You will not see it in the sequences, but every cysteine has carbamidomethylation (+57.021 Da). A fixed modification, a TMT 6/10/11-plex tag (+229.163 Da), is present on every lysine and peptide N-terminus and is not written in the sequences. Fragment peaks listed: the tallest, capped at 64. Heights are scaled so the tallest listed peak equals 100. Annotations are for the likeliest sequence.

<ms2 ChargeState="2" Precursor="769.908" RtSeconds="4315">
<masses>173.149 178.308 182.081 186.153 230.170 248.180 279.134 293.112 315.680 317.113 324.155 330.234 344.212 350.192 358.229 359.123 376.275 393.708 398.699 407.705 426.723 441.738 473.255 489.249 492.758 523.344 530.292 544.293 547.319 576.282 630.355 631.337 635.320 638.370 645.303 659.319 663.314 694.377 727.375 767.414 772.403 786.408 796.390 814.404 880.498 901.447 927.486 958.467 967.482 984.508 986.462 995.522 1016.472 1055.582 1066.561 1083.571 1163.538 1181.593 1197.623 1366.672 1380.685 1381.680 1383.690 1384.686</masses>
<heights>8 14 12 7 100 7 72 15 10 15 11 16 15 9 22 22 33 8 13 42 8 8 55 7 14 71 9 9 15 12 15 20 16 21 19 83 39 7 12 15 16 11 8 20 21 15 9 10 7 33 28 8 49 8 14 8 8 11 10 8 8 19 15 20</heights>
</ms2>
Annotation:
mz,ion
376.275,y1
523.344,y2
638.370,y3
767.414,y4
880.498,y5
995.522,y6
1066.561,y7
1181.593,y8
358.229,b1
473.255,b2
544.293,b3
659.319,b4
772.403,b5
901.447,b6
1016.472,b7
1163.538,b8
330.234,a1
230.170,tag ion
Best candidate: QDADIEDFK
ID confidence: 99%
Modifications: only the fixed ones; Elemental formula: C62[13C]8H109N13[15N]2O23; Monoisotopic mass: 1537.8030 Da; Share of listed intensity explained: 45%; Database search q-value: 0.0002; Termini: one end was not made by the enzyme; Residues the ladder does not order: none

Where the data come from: The sample was taken from Mus musculus. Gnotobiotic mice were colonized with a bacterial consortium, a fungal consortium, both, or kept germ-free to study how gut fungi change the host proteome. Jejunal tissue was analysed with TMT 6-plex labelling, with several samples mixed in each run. Sample details: material: jejunal tissue. Proteins were subjected to digestion with trypsin. MS/MS on Orbitrap Fusion Lumos, fragmentation by HCD.